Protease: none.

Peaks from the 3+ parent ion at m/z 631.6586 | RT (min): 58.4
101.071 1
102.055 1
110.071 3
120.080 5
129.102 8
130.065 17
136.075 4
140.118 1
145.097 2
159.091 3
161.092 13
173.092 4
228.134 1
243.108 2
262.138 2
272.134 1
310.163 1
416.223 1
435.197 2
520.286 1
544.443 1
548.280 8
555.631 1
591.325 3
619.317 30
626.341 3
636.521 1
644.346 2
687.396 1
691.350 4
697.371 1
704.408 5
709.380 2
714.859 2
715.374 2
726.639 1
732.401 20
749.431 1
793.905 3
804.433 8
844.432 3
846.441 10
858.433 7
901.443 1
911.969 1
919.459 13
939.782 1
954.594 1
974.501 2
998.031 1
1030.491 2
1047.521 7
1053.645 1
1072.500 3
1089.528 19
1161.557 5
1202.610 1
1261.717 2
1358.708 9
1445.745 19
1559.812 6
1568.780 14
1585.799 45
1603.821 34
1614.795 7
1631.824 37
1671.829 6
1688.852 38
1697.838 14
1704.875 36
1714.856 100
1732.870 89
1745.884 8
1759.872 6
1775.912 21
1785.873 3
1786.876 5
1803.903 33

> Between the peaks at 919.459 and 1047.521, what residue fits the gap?
The peaks are 128.062 apart, matching glutamine (Q) with residue mass 128.059.

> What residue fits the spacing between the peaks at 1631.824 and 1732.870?
Here the gap is 101.046, a match for threonine (T) with its residue mass of 101.048.

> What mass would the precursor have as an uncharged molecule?
Subtract 1.00728 from the m/z and multiply the result by 3: 1891.954 Da.

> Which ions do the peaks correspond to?
101.071 (Imm-Q); 136.075 (Imm-Y); 145.097 (internal-TA-CO); 159.091 (Imm-W); 161.092 (y2); 173.092 (internal-TA); 228.134 (internal-LN); 243.108 (internal-NQ); 262.138 (y3); 272.134 (b2); 310.163 (b5(2+)); 435.197 (b3); 520.286 (a4); 548.280 (b4); 591.325 (a5); 619.317 (b5); 691.350 (y6); 704.408 (a6); 714.859 (b12-NH3(2+)); 715.374 (b6-NH3); 732.401 (b6); 804.433 (y7); 846.441 (b7); 901.443 (y8-H2O); 919.459 (y8); 974.501 (b8); 1030.491 (y9-NH3); 1047.521 (y9); 1072.500 (b9-NH3); 1089.528 (b9); 1161.557 (y10); 1202.610 (b10); 1358.708 (b11); 1445.745 (b12); 1603.821 (y14-H2O); 1614.795 (b13-NH3); 1631.824 (b13); 1704.875 (a14); 1714.856 (b14-H2O); 1732.870 (b14); 1775.912 (a15); 1786.876 (b15-NH3); 1803.903 (b15)

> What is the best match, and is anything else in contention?
1) RDYIALNQDLRSWTAA [confident]

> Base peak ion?
The ion b14-H2O gives the peak at m/z 1714.856; it corresponds to the first 14 residues (RDYIALNQDLRSWT), charge 1+ after loss of water.

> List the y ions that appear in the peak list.
y2, y3, y6, y7, y8, y9 and y10.

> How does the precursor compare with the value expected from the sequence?
Taking 631.6586 as the calculated m/z, the error equals 0.0 ppm.